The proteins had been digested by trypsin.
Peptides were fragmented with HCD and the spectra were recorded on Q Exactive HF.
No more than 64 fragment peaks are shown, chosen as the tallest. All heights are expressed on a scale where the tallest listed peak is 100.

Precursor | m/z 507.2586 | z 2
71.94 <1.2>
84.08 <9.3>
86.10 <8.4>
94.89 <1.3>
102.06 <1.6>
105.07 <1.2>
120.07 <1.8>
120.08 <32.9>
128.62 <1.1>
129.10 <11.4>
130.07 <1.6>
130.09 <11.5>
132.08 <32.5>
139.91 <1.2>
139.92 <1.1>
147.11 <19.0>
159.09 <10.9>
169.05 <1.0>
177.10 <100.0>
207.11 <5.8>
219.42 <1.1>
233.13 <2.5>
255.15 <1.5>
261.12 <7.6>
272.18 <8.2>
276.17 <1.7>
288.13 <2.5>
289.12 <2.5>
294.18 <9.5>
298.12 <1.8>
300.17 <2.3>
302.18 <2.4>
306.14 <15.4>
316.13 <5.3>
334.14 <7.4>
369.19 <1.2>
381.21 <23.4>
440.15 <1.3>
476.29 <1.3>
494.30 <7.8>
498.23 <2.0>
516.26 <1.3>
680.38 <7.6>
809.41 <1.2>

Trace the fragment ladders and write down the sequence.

The precursor is at m/z 507.2586, its charge is 2+, and its neutral mass is 1012.503 Da.

y series, C-terminal residue first, counted from water plus a proton (19.018):
y1 147.11: +128.09 = K
y2 294.18: +147.07 = F
y3 381.21: +87.03 = S
y4 494.30: +113.09 = L/I
y5 680.38: +186.08 = W
The gap from the last y ion to the whole peptide (MH+) is 333.13, which corresponds to possibly F + W, or M(+15.99) + W

Result: {333.13}WLSFK, incomplete where a mass is shown. Leu and Ile weigh the same, so both are written L.

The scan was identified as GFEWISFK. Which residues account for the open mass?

333.13 Da is GFE, whose residues add up to 333.132.
Its calculated mass is 1012.502 Da, and the precursor gives 1012.503.

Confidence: 0.99
Labelled peaks: 147.11 y1; 294.18 y2; 381.21 y3; 494.30 y4; 680.38 y5; 334.14 b3; 129.10 y1-H2O; 130.09 y1-NH3; 276.17 y2-H2O; 316.13 b3-H2O; 177.10 a2; 306.14 a3; 272.18 internal WI-CO; 300.17 internal WI; 84.08 imm. K-NH3; 86.10 imm. L/I; 102.06 imm. E; 120.08 imm. F; 159.09 imm. W